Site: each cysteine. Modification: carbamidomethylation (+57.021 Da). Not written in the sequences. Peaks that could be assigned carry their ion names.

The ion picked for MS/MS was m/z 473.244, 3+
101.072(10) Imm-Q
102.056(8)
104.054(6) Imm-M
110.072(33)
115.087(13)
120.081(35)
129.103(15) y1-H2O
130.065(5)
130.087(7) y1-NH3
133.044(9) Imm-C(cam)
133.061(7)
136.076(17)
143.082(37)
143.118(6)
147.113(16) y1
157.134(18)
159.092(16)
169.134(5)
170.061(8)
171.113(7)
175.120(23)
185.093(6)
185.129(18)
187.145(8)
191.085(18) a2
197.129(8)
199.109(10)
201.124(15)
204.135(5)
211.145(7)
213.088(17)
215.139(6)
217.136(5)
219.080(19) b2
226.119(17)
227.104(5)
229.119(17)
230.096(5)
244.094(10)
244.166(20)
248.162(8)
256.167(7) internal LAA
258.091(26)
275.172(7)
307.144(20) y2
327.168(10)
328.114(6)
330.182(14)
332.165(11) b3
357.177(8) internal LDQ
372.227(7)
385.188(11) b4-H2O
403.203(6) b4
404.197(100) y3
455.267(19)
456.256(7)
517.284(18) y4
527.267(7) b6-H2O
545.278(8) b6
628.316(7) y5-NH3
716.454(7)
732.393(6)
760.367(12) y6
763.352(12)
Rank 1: SMLAAALDQLPCK, confident
Modified residues: only the fixed ones | Formula: C60H104N16O19S2 | Calculated mass: 1416.7105 Da | Cleavages seen: 9 of 12 | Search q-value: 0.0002 | Protein match: Glucose-6-phosphate dehydrogenase subunit (SRIMR7_31465, A0ABY3Z8Q1) | Protein positions: 185-197 | Precursor neutral mass: 1416.710 Da

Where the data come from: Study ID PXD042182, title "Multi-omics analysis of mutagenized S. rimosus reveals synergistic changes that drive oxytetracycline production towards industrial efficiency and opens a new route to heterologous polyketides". The biological source of the sample is Streptomyces rimosus subsp. rimosus. Recorded for this sample: material: cells. Digestion protease: trypsin. Instrument: Q Exactive HF. These are deconvoluted peaks, so an ion of higher charge, the precursor included, can appear at its 1+ m/z.